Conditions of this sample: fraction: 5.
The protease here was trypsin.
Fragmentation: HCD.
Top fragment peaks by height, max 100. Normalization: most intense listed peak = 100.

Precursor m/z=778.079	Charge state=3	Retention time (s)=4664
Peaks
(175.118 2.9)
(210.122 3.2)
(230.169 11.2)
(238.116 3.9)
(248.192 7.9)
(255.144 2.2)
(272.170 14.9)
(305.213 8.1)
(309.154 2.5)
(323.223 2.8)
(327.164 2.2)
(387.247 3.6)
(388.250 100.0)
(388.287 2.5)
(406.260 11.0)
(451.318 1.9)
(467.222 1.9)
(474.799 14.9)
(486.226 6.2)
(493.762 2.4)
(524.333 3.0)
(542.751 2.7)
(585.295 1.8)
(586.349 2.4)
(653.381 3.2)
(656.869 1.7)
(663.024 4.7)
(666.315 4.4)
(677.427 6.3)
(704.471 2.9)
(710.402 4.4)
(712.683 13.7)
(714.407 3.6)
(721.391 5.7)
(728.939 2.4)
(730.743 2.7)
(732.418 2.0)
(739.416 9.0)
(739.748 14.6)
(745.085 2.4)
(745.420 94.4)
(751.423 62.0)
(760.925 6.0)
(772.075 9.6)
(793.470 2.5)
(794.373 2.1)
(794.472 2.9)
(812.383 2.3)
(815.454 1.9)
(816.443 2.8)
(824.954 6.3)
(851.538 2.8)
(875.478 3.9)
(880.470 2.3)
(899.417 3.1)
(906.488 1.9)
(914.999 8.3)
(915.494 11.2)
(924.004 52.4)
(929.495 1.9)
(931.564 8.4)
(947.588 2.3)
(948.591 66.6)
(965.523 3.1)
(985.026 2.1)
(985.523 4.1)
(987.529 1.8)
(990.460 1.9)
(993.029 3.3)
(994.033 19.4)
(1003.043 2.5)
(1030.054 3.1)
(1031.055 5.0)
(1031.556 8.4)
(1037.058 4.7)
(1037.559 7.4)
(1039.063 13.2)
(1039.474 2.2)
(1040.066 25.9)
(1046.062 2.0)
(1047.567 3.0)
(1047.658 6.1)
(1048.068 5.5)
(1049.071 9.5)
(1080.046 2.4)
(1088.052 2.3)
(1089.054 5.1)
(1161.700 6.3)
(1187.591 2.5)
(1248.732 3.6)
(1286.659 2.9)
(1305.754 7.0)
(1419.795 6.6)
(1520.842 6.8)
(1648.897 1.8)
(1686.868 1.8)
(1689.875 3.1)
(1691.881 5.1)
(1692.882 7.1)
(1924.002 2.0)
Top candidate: [TMTpro]-T[Phospho]PTQTNGSNVPFK[TMTpro]PR
Conf.: near certain
Alternative assignments: -
Modifications: a TMTpro tag on the N-terminus, phosphorylation on T1 and a TMTpro tag on K13 | Formula: C87[13C]14H165N24[15N]4O32P | Intensity explained: 48% | Neutral mass: 2331.215 Da | Residues the ladder does not order: none
Fragment ions: y1 = 175.118 | y2-NH3 = 255.144 | y2 = 272.170 | tag ion = 305.213 | internal-PTQ-H2O = 309.154 | internal-PTQ = 327.164 | y5++ = 474.799 | b1 = 486.226 | y6++ = 524.333 | b3-H3PO4 = 586.349 | y9++ = 653.381 | b3-H2O = 666.315 | internal-PFK[TMTpro] = 677.427 | y3 = 704.471 | y10++ = 710.402 | b4-H3PO4 = 714.407 | precursor-H3PO4+++ = 745.420 | y11++ = 760.925 | precursor-H2O+++ = 772.075 | b4-H2O = 794.373 | b4 = 812.383 | b5-H3PO4 = 815.454 | y12-NH3++ = 816.443 | y12++ = 824.954 | y4 = 851.538 | y13++ = 875.478 | y14-H2O++ = 914.999 | y14-NH3++ = 915.494 | y14++ = 924.004 | b6-H3PO4 = 929.495 | y5-NH3 = 931.564 | y5 = 948.591 | y6 = 1047.658 | y7 = 1161.700 | b9-H3PO4 = 1187.591 | y8 = 1248.732 | b10-H3PO4 = 1286.659 | y9 = 1305.754 | y10 = 1419.795 | y11 = 1520.842 | y12 = 1648.897